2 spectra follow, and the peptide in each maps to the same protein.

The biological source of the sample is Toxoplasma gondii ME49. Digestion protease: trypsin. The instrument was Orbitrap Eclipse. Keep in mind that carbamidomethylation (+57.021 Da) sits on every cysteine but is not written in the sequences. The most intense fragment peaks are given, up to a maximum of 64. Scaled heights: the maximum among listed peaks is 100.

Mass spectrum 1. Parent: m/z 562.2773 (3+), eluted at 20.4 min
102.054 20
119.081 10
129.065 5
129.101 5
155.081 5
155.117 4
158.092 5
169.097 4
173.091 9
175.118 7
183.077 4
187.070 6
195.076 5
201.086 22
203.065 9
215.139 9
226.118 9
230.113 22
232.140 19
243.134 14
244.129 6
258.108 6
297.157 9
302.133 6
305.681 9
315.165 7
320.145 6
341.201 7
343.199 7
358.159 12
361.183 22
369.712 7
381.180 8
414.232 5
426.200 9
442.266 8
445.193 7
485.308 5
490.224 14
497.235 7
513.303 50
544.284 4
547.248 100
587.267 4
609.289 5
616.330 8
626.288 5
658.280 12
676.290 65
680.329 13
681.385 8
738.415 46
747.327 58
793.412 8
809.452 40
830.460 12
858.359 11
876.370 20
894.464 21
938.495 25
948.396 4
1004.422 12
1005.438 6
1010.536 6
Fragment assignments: [(175.12, "y1 +R"), (232.14, "y2 +G"), (361.18, "y3 +E"), (490.22, "y4 +E"), (547.25, "y5 +G"), (676.29, "y6 +E"), (747.33, "y7 +A"), (876.37, "y8 +E"), (1004.42, "y10 +GA"), (244.13, "b2 +KD"), (343.20, "b3 +V"), (442.27, "b4 +V"), (513.30, "b5 +A"), (305.68, "b6^2+ +P"), (341.20, "b7^2+ +A"), (738.42, "b8 +G"), (369.71, "b8^2+"), (809.45, "b9 +A"), (938.50, "b10 +E"), (158.09, "y1-NH3"), (658.28, "y6-H2O"), (858.36, "y8-H2O"), (226.12, "b2-H2O"), (485.31, "a5"), (129.07, "int AG"), (169.10, "int AP"), (173.09, "int AE-CO"), (183.08, "int AE-H2O"), (187.07, "int EG"), (201.09, "int AE"), (258.11, "int GAE"), (297.16, "int APAG"), (426.20, "int PAGAE"), (497.24, "int PAGAEA"), (102.05, "immonium E")]
Possible sequences:
* KDVVAPAGAEAEGEEGR	near certain, 99%

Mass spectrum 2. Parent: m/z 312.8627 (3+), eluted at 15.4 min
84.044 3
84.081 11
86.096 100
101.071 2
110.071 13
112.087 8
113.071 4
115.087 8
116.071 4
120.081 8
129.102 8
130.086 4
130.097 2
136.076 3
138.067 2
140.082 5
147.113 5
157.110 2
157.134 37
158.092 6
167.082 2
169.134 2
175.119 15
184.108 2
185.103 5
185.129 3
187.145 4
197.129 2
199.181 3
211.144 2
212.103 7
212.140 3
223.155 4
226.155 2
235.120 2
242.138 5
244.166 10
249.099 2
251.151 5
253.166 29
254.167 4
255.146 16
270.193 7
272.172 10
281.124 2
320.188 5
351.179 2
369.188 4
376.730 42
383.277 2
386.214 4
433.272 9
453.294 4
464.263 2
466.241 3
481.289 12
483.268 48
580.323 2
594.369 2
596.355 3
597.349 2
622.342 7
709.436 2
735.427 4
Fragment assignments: [(175.12, "y1 +R"), (272.17, "y2 +P"), (386.21, "y3 +N"), (483.27, "y4 +P"), (242.14, "y4^2+"), (320.19, "y5^2+ +R"), (376.73, "y6^2+ +L"), (433.27, "y7^2+ +I"), (185.13, "b2 +AI"), (157.11, "y1-H2O"), (158.09, "y1-NH3"), (255.15, "y2-NH3"), (369.19, "y3-NH3"), (466.24, "y4-NH3"), (622.34, "y5-NH3"), (735.43, "y6-NH3"), (157.13, "a2"), (184.11, "int PN-CO"), (212.10, "int PN"), (270.19, "int LR"), (383.28, "int ILR"), (481.29, "int LRPN"), (86.10, "immonium L/I"), (112.09, "immonium R-NH3")]
Possible sequences:
* AILRPNPR	near certain, 99%

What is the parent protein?
C3H1-type domain-containing protein (TGME49_308870, A0A125YG75).

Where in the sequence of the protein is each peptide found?
KDVVAPAGAEAEGEEGR (7-23), AILRPNPR (371-378).

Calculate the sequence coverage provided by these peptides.
25 of 693 residues (4%).